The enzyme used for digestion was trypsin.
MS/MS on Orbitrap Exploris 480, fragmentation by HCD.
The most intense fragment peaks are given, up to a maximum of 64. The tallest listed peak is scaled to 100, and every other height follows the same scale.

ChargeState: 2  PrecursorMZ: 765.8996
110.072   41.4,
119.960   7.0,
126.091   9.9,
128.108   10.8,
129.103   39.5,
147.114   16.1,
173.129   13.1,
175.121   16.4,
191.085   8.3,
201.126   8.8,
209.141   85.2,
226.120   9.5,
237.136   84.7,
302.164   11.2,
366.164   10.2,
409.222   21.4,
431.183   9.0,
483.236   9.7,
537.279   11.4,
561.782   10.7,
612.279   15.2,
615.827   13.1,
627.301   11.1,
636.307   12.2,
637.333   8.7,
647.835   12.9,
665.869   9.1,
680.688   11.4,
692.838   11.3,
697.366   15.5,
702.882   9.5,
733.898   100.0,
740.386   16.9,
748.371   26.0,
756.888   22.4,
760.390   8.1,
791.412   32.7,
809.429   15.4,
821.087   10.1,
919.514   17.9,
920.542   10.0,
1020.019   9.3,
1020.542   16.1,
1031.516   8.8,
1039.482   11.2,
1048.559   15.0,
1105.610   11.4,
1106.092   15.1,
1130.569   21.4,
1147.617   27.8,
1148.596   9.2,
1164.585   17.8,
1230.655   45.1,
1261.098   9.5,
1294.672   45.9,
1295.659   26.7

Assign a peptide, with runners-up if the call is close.
#1 HVM[Oxidation]VEKPMAMTLK: confident, 99%

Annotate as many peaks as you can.
p-64^2+ 733.898 | a2 209.141 | b2 237.136 | y11 1294.672 | H immonium 110.072 | y1-18 129.103 | y7 791.412 | y10 1147.617 | p-18^2+ 756.888 | y8 919.514 | b6 740.386 | y1 147.114 | y12^2+ 697.366 | b5 612.279 | y9 1048.559 | y11^2+ 647.835 | b11^2+ 636.307 | b12^2+ 692.838 | b11-18^2+ 627.301 | b3-18 366.164 | b4 483.236 | internal PMAM 431.183 | y9-17 1031.516

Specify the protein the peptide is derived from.
Myo-inositol 2-dehydrogenase (DEACI_0262, A0A8S0XAA5), residues 96 to 108.

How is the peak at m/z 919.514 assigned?
At m/z 919.514 the ion is y8, which denotes the last 8 residues (KPMAMTLK), charge 1+.